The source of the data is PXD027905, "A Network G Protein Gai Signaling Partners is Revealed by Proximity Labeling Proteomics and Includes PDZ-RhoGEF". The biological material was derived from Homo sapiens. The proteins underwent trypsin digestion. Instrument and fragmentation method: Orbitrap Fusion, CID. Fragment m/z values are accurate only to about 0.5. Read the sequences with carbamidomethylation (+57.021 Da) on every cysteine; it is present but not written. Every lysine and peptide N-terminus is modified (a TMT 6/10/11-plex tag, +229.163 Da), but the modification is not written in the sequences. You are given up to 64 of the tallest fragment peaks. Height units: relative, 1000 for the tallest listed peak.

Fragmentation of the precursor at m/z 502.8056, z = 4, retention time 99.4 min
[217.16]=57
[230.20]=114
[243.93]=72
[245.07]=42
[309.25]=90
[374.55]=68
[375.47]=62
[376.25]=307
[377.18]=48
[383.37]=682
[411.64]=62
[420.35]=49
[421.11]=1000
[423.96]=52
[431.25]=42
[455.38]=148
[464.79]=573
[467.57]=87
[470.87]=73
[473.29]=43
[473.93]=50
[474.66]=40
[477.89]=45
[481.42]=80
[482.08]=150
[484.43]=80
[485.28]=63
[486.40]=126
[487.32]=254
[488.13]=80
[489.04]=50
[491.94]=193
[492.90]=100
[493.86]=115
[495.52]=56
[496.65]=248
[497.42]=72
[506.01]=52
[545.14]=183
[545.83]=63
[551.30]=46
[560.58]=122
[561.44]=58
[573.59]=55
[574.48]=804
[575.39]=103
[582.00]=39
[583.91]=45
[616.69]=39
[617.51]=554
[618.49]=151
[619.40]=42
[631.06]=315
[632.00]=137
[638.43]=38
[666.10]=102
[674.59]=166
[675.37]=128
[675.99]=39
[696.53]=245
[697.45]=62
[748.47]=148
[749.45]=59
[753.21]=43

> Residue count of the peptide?
10 residues.

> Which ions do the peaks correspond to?
* 421.11 = b6^3+
* 574.48 = b5^2+
* 383.37 = b5^3+
* 464.79 = b7^3+
* 617.51 = y3
* 631.06 = b6^2+
* 376.25 = y1
* 487.32 = y2-NH3
* 696.53 = b7^2+
* 545.14 = b9^3+
* 618.49 = y3 13C
* 748.47 = y4
* 486.40 = y2-H2O
* 309.25 = y3^2+
* 488.13 = y2-NH3 13C
* 749.45 = y4 13C
* 377.18 = y1 13C
* 431.25 = y5^2+

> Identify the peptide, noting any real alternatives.
KYPYHLMLQK
Chance of being right: 99%

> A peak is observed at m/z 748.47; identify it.
The peak at m/z 748.47 is y4: the last 4 residues (MLQK), charge 1+.

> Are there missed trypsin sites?
Cleavage did not occur after K1; the total is 1.

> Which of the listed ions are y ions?
y1, y3, y4 and y5.